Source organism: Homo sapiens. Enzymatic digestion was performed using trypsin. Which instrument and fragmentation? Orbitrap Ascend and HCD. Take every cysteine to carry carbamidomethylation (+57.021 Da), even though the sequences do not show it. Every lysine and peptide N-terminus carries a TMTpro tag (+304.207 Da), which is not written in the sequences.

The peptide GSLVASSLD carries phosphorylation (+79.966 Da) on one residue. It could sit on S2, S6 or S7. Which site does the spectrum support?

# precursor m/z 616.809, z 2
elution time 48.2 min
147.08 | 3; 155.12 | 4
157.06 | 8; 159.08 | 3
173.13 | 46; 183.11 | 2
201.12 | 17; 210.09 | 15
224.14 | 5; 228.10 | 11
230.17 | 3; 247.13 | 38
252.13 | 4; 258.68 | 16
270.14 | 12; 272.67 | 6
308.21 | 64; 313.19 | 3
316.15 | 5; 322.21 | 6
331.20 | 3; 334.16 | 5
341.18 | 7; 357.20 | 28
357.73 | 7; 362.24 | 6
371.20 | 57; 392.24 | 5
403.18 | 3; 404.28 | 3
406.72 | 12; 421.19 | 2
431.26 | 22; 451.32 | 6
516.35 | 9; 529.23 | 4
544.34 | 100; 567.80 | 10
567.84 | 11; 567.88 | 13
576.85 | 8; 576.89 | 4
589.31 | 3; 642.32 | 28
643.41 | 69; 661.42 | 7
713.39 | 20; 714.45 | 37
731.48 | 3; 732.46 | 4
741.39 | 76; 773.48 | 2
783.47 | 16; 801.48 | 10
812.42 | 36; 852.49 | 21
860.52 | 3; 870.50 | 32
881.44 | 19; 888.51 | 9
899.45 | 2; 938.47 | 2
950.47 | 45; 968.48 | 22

Modification site S2, peptide GS(ph)LVASSLD. The modification must be on S2, not on S6, to fit b(3) at 642.32, b(4) at 741.39 and b(5) at 812.42. Localization to S2 is in line with b(3) at 642.32, b(4) at 741.39 and b(5) at 812.42; localization to S7 is not.

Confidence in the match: 99%
Peaks accounted for:
* 247.13 = y(2)
* 334.16 = y(3)
* 421.19 = y(4)
* 362.24 = b(1)
* 529.23 = b(2)
* 642.32 = b(3)
* 741.39 = b(4)
* 812.42 = b(5)
* 899.45 = b(6)
* 316.15 = y(3)-H2O
* 403.18 = y(4)-H2O
* 431.26 = b(2)-H3PO4
* 544.34 = b(3)-H3PO4
* 643.41 = b(4)-H3PO4
* 714.45 = b(5)-H3PO4
* 801.48 = b(6)-H3PO4
* 881.44 = b(6)-H2O
* 888.51 = b(7)-H3PO4
* 968.48 = b(7)-H2O
* 713.39 = a(4)
* 159.08 = int(AS)
* 173.13 = int(SL-CO)
* 183.11 = int(SL-H2O)
* 201.12 = int(SL)